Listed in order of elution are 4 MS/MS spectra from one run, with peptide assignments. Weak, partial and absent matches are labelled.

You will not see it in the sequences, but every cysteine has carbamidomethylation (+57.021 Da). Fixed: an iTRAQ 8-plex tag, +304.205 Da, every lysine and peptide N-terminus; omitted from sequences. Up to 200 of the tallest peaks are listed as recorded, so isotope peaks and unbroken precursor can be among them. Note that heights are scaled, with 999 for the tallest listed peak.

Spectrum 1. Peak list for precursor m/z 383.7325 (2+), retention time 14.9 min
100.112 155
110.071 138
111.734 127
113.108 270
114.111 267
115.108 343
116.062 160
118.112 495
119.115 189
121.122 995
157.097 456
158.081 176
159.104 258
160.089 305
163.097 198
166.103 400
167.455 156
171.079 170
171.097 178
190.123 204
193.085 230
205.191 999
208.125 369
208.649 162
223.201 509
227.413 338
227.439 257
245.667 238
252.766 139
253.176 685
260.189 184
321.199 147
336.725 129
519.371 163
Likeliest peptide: no reliable match

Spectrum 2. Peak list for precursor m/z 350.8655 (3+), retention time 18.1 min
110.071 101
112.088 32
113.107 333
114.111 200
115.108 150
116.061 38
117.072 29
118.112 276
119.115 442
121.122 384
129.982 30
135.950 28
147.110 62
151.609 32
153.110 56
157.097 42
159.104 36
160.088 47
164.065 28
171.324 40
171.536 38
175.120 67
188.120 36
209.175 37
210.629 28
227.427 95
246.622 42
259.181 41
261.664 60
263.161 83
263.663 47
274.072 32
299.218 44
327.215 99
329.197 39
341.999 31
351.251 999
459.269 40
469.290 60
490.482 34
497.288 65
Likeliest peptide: unknown

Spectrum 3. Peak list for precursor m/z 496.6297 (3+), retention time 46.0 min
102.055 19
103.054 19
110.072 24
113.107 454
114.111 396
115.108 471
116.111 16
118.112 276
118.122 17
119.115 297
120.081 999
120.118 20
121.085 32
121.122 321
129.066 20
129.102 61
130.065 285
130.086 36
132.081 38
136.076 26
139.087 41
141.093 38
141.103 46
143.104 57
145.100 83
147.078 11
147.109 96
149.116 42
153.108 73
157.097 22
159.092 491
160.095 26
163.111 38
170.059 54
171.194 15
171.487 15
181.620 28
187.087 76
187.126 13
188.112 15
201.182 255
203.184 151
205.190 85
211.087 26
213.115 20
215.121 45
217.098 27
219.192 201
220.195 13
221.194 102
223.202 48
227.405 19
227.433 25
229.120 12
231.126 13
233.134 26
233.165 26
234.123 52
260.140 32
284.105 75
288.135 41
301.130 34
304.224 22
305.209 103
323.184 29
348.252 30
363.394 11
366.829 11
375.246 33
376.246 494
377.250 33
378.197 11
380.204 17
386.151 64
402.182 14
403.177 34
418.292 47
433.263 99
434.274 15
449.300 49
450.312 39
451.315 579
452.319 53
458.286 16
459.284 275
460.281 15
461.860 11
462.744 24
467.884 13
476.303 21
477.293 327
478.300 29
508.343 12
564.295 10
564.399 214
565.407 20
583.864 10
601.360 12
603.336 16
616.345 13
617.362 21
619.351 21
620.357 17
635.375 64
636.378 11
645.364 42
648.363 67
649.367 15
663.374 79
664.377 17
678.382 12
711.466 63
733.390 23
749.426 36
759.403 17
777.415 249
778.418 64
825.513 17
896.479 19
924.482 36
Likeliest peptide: ATWNFLK - 0.90
Explained intensity: 57%
Fragment ions:
y1	451.315
y2	564.399
y3	711.466
y4	825.513
b1	376.246
b2	477.293
b3	663.374
b4	777.415
b5	924.482
b2-H2O	459.284
b3-H2O	645.364
b4-H2O	759.403
a1	348.252
a2	449.300
a3	635.375
internal-TW-CO	260.140
internal-TW	288.135
internal-WN	301.130
Imm-W	159.092
whole tag	305.209
reporter ion	113.107
reporter ion	114.111
reporter ion	115.108
reporter ion	116.111
reporter ion	118.112
reporter ion	118.122
reporter ion	119.115
reporter ion	120.118
reporter ion	121.122
Imm-W iso1	160.095
b1 iso1	377.250
y1 iso1	452.319
b2 iso1	478.300
y2 iso1	565.407
a3 iso1	636.378
b3 iso1	664.377
b4 iso1	778.418

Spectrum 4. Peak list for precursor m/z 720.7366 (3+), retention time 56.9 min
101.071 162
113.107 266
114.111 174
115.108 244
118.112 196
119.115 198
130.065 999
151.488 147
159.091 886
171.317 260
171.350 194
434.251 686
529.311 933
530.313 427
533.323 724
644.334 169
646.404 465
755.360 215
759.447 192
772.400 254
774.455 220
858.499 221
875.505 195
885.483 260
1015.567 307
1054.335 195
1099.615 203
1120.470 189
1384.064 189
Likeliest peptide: EVLQTWTILQDGPISR - 0.99
Explained intensity: 73%; Organism: Capra hircus
Fragment ions:
y5	529.311
y6	644.334
y7	772.400
y8	885.483
y10	1099.615
b1	434.251
b2	533.323
b3	646.404
b4	774.455
b5	875.505
y7-NH3	755.360
b5-NH3	858.499
Imm-Q	101.071
Imm-W	159.091
reporter ion	113.107
reporter ion	114.111
reporter ion	115.108
reporter ion	118.112
reporter ion	119.115
y5 iso1	530.313

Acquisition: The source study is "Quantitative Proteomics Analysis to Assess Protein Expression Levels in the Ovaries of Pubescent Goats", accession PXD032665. Organism: Capra hircus. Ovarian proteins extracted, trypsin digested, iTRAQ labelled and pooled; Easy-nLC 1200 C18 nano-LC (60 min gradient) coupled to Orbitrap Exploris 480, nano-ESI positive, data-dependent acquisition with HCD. Recorded for this sample: strain: Anhui white goat; material: ovary; itraq mix: prepubertal and pubertal ovaries. Cleavage enzyme: trypsin.